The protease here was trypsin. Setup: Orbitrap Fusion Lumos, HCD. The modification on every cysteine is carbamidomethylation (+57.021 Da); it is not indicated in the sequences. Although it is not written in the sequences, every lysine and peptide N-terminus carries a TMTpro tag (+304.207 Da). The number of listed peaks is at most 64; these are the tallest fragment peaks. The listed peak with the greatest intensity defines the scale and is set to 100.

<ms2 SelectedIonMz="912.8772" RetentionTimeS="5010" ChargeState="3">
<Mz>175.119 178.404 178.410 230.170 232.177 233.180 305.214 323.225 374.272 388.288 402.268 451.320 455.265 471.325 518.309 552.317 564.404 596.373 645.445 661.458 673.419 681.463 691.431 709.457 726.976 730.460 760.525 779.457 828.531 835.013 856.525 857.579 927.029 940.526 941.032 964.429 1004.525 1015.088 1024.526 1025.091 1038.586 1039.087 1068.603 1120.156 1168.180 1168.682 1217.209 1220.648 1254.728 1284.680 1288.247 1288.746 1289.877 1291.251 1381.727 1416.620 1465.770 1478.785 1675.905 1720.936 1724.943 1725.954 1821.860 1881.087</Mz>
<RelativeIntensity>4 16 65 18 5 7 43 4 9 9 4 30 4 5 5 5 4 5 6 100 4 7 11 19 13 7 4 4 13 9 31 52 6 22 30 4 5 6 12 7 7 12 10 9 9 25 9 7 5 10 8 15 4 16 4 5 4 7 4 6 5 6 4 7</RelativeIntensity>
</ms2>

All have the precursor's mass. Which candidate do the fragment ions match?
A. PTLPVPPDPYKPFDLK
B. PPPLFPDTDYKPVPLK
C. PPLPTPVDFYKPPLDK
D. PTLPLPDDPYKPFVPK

PPPLFPDTDYKPVPLK (B). Compare the matched b and y ions: 4 for A, 19 for B, 4 for C and 3 for D.

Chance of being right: 99%
Fragment matches: 305.214 = tag ion; 374.272 = a1; 402.268 = b1; 451.320 = y1; 455.265 = internal PPLF; 471.325 = a2; 552.317 = internal PPLFP; 564.404 = y2; 596.373 = b3; 645.445 = y6^2+; 661.458 = y3; 681.463 = a4; 709.457 = b4; 726.976 = y7^2+; 760.525 = y4; 828.531 = a5; 835.013 = y9^2+; 856.525 = b5; 857.579 = y5; 940.526 = b11^2+; 941.032 = b11^2+ iso1; 1024.526 = internal PDTDYK; 1038.586 = b13^2+; 1039.087 = b13^2+ iso1; 1068.603 = b7; 1168.180 = y15^2+; 1284.680 = b9; 1289.877 = y6; 1881.087 = y11